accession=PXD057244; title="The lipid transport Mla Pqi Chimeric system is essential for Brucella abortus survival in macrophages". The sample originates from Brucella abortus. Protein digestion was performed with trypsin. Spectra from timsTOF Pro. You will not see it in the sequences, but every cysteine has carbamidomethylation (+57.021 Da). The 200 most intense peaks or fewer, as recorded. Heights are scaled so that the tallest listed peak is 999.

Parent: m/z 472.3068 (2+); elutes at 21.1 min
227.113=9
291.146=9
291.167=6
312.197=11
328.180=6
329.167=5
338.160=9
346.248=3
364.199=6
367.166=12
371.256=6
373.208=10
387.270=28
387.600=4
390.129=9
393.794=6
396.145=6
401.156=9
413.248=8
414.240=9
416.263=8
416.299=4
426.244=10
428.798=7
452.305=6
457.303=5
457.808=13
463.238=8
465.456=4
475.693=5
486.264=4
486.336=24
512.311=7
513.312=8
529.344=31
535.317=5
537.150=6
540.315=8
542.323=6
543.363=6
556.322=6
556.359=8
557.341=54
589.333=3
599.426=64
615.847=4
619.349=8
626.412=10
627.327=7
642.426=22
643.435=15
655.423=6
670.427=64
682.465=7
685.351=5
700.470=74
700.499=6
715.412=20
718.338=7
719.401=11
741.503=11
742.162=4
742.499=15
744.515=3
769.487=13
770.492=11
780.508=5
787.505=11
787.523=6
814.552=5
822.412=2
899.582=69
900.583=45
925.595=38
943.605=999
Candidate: SRTLVLVR
Confidence: 0.99
Theoretical neutral mass: 942.5974 Da | Precursor error: +1.7 ppm | Explained intensity: 72% | Bonds covered: 6 of 7 | Protein: 2,3-bisphosphoglycerate-dependent phosphoglycerate mutase (gpmA, Q576R3) | Precursor neutral mass: 942.599 Da | Order not fixed by the main ion series: S1-R2
Peak identities:
b2-NH3 227.113
y3 387.270
y4 486.336
a5 529.344
b5-NH3 540.315
b5 557.341
y5 599.426
a6 642.426
a6 isotope 643.435
b6 670.427
y6-H2O 682.465
y6 700.470
b7 769.487
b7 isotope 770.492
p 943.605